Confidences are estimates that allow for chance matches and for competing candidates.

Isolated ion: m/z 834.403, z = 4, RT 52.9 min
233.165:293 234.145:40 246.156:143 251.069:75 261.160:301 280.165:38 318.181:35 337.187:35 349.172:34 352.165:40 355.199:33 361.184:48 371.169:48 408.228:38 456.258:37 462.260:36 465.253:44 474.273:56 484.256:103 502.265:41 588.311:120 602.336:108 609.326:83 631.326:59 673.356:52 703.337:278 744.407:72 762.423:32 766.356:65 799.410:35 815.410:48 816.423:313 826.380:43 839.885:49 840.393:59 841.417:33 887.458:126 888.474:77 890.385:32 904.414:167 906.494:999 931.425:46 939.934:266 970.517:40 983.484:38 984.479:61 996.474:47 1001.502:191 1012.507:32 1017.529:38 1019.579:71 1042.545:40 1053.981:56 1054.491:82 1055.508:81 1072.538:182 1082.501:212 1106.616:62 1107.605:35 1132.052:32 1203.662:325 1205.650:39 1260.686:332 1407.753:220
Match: VGPETEKIYHDDFFEALDGVANALDNIDAR
Match confidence: near certain
Alternative assignments: none
Formula: C147H220N38O51
Share of listed intensity explained: 40%
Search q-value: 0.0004
Source protein: E1 ubiquitin-activating enzyme (pdam_00019099, A0A3M6UQS3)
Residues whose order the peaks leave open: V1-Y9, H10-F13, A29-R30
Fragment annotation:
233.165 293 n/a
234.145 40 n/a
246.156 143 y2
251.069 75 n/a
261.160 301 n/a
280.165 38 n/a
318.181 35 n/a
337.187 35 n/a
349.172 34 n/a
352.165 40 n/a
355.199 33 n/a
361.184 48 y3
371.169 48 n/a
408.228 38 n/a
456.258 37 y4-H2O
462.260 36 n/a
465.253 44 n/a
474.273 56 y4
484.256 103 n/a
502.265 41 n/a
588.311 120 y5
602.336 108 n/a
609.326 83 n/a
631.326 59 n/a
673.356 52 n/a
703.337 278 y6
744.407 72 n/a
762.423 32 n/a
766.356 65 b13^2
799.410 35 n/a
815.410 48 n/a
816.423 313 y7
826.380 43 n/a
839.885 49 b14^2
840.393 59 b23^3
841.417 33 n/a
887.458 126 y8
888.474 77 n/a
890.385 32 n/a
904.414 167 b15^2
906.494 999 n/a
931.425 46 b16-NH3^2
939.934 266 b16^2
970.517 40 n/a
983.484 38 y9-H2O
984.479 61 y9-NH3
996.474 47 b17^2
1001.502 191 y9
1012.507 32 n/a
1017.529 38 b9
1019.579 71 n/a
1042.545 40 n/a
1053.981 56 b18^2
1054.491 82 b18^2 M+1
1055.508 81 y10-NH3
1072.538 182 y10
1082.501 212 b19^2
1106.616 62 n/a
1107.605 35 n/a
1132.052 32 n/a
1203.662 325 n/a
1205.650 39 n/a
1260.686 332 n/a
1407.753 220 n/a
Another precursor seems to contribute: IFFGPSIPSIFLDSK (2+), giving y2 (234.145), b2 (261.160), y3 (349.172), b3 (408.228), y4 (462.260), b4 (465.253), y5 (609.326), b7 (762.423), y8 (906.494), y9 (1019.579), y10 (1106.616), y11 (1203.662), y12 (1260.686), y13 (1407.753)

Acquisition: The sample comes from Pocillopora acuta. Peptides were generated by digestion with trypsin. The spectra come from Q Exactive HF, and fragmentation was by HCD.